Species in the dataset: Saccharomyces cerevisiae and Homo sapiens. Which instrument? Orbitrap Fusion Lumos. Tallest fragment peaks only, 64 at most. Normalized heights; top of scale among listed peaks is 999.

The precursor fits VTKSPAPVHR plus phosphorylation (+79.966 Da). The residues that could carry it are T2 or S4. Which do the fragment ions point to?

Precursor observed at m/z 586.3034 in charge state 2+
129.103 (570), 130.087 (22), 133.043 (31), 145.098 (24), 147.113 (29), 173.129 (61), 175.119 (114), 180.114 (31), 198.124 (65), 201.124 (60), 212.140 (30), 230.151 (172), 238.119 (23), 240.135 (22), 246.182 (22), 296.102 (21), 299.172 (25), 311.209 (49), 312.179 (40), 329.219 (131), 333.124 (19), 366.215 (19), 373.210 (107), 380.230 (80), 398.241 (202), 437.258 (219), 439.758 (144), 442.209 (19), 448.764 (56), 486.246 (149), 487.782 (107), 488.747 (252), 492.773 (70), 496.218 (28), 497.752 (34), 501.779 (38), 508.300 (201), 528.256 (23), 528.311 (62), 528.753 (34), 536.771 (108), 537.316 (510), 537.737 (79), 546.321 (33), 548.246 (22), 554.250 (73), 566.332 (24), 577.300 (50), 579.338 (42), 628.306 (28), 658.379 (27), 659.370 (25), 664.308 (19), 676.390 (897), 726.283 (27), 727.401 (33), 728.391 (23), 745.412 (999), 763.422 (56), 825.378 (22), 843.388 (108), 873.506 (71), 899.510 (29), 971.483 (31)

S4 fits b2 at 201.124, b3 at 329.219 and y8^2 at 486.246; the alternative, T2, fails to. The site is S4, that is, VTKS(ph)PAPVHR.

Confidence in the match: firm, 99%
Assignments: 173.13 a2, 175.12 y1, 201.12 b2, 212.14 TK-H2O internal, 230.15 TK internal, 296.10 KS(ph) internal, 311.21 b3-H2O, 312.18 y2, 329.22 b3, 373.21 y7-H3PO4^2, 398.24 b4-H3PO4, 437.26 y8-H3PO4^2, 486.25 y8^2, 487.78 y9-H3PO4^2, 496.22 b4, 508.30 y4, 528.26 y9-NH3^2, 536.77 y9^2, 537.32 parent-H3PO4^2, 566.33 b6-H3PO4, 577.30 parent-H2O^2, 579.34 y5, 659.37 y6-NH3, 664.31 b6, 676.39 y6, 745.41 y7-H3PO4, 825.38 y7-H2O, 843.39 y7, 873.51 y8-H3PO4, 899.51 b9-H3PO4, 971.48 y8